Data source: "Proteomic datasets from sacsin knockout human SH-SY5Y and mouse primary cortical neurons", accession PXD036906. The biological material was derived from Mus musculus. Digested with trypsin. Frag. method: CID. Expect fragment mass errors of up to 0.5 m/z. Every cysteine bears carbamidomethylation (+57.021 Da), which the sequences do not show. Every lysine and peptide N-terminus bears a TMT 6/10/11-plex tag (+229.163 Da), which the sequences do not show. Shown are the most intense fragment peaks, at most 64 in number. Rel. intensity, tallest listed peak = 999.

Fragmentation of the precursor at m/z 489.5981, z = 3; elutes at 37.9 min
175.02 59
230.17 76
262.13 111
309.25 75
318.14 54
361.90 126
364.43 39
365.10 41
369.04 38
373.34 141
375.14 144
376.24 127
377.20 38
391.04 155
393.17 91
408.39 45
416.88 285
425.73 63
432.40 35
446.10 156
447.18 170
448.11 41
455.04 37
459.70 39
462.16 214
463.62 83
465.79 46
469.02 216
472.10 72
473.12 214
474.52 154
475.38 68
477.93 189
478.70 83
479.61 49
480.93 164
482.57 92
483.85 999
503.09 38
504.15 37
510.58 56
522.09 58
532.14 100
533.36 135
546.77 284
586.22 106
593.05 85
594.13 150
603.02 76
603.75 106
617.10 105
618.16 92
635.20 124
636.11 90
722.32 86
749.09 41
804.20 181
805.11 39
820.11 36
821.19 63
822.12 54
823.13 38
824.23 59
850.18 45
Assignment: EYLSQNQLSR, probability 0.99
Elemental formula: C60[13C]4H104N17[15N]O21 | Monoisotopic mass: 1465.7728 Da | Share of listed intensity explained: 42% | Observed mass: 1465.772 Da
Peak identities: y1 = 175.02; y2 = 262.13; y5++ = 309.25; y6++ = 373.34; y3 = 375.14; y7++ or b5-H2O++ = 416.88; b5++ = 425.73; y8++ = 473.12; b6++ = 482.57; precursor-H2O+++ = 483.85; y4 = 503.09; b2 = 522.09; b7++ = 546.77; b8++ = 603.75; y5 or b3-H2O = 617.10; b3 = 635.20; b4 = 722.32